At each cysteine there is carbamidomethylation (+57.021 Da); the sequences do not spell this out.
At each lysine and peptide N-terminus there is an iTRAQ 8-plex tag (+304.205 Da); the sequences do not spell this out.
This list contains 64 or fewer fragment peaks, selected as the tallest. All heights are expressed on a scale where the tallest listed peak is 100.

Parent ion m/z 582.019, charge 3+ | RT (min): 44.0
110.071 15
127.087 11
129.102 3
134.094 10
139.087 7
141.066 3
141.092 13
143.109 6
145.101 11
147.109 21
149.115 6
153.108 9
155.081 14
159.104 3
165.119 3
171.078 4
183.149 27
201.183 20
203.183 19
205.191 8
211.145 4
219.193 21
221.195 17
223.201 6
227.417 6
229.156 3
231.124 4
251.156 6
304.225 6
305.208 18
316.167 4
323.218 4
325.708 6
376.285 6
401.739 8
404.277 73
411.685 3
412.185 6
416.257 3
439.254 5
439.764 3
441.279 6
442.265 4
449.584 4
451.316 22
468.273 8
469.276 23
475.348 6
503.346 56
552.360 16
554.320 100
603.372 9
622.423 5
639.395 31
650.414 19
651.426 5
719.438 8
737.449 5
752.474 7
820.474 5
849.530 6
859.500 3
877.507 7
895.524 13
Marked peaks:
  451.316 y1
  552.360 y2
  639.395 y3
  752.474 y4
  849.530 y5
  404.277 b1
  503.346 b2
  650.414 b3
  737.449 b4
  895.524 b6
  416.257 y5-H2O++
  719.438 b4-H2O
  820.474 b5-H2O
  877.507 b6-H2O
  376.285 a1
  475.348 a2
  622.423 a3
Proposed sequence: VVFSTGPLSTK - almost certain
Modified residues: only the fixed ones | Theoretical neutral mass: 1743.0392 Da | Explained intensity: 36% | Bond coverage: 9 of 10 | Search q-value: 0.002 | Precursor neutral mass: 1743.035 Da

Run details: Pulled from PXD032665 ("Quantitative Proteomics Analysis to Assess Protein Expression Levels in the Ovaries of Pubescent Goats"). Source species: Capra hircus. Experimental condition: strain: Anhui white goat; material: ovary; itraq mix: prepubertal and pubertal ovaries. Proteolysis was carried out with trypsin. The experiment used Q Exactive HF as its mass spectrometer.